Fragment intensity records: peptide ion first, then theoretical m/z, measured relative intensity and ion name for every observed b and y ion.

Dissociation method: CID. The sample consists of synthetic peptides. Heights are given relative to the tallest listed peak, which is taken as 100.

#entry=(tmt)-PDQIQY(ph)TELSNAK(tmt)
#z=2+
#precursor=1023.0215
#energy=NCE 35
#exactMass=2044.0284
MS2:
- 376.276 24 y1
- 442.250 100 b2
- 447.313 13 y2
- 561.356 19 y3
- 570.308 34 b3
- 648.388 38 y4
- 681.829 1 y9²⁺
- 683.393 33 b4
- 761.472 33 y5
- 802.400 2 y11²⁺
- 811.451 20 b5
- 859.914 1 y12²⁺
- 890.514 13 y6
- 991.562 41 y7
- 1054.481 12 b6
- 1155.528 8 b7
- 1234.592 15 y8
- 1284.571 25 b8
- 1362.650 3 y9
- 1397.655 31 b9
- 1475.734 16 y10
- 1484.687 6 b10
- 1598.730 8 b11
- 1603.793 6 y11
- 1669.767 17 b12
- 1718.820 5 y12

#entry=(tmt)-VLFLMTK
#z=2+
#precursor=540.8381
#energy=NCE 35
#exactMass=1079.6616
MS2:
- 248.160 31 y2
- 329.239 10 b1
- 376.722 16 y6²⁺
- 379.201 8 y3
- 442.323 6 b2
- 492.285 21 y4
- 589.391 26 b3
- 639.353 3 y5
- 702.475 81 b4
- 752.438 5 y6
- 833.516 100 b5
- 934.563 38 b6

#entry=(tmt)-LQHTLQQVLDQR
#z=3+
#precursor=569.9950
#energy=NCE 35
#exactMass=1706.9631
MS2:
- 175.119 2 y1
- 303.178 61 y2
- 304.690 11 b3²⁺
- 343.254 2 b1
- 355.213 17 b4²⁺
- 411.755 5 b5²⁺
- 418.204 5 y3
- 443.741 2 y7²⁺
- 471.313 8 b2
- 475.785 14 b6²⁺
- 500.283 1 y8²⁺
- 531.289 21 y4
- 539.814 25 b7²⁺
- 550.807 4 y9²⁺
- 589.348 26 b8²⁺
- 608.372 10 b3
- 630.357 12 y5
- 645.890 9 b9²⁺
- 703.404 100 b10²⁺
- 709.419 4 b4
- 758.416 11 y6
- 767.433 2 b11²⁺
- 822.503 7 b5
- 886.474 14 y7
- 950.562 3 b6
- 999.558 5 y8

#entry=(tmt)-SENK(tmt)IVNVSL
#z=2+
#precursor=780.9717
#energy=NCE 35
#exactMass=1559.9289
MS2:
- 317.202 2 b1
- 446.245 8 b2
- 515.818 40 b5²⁺
- 560.288 3 b3
- 565.353 33 b6²⁺
- 622.374 100 b7²⁺
- 622.874 96 y9²⁺
- 671.908 83 b8²⁺
- 715.424 78 b9²⁺
- 917.546 6 b4
- 1001.656 2 y7
- 1030.630 8 b5
- 1115.699 7 y8
- 1129.698 9 b6
- 1243.741 2 b7
- 1244.741 3 y9

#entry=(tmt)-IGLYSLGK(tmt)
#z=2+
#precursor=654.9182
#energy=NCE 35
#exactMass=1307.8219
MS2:
- 343.254 32 b1
- 376.276 13 y1
- 400.276 28 b2
- 433.297 42 y2
- 513.360 54 b3
- 546.381 25 y3
- 633.413 62 y4
- 676.423 36 b4
- 763.455 25 b5
- 796.477 68 y5
- 876.539 23 b6
- 909.561 15 y6
- 933.561 10 b7
- 966.582 100 y7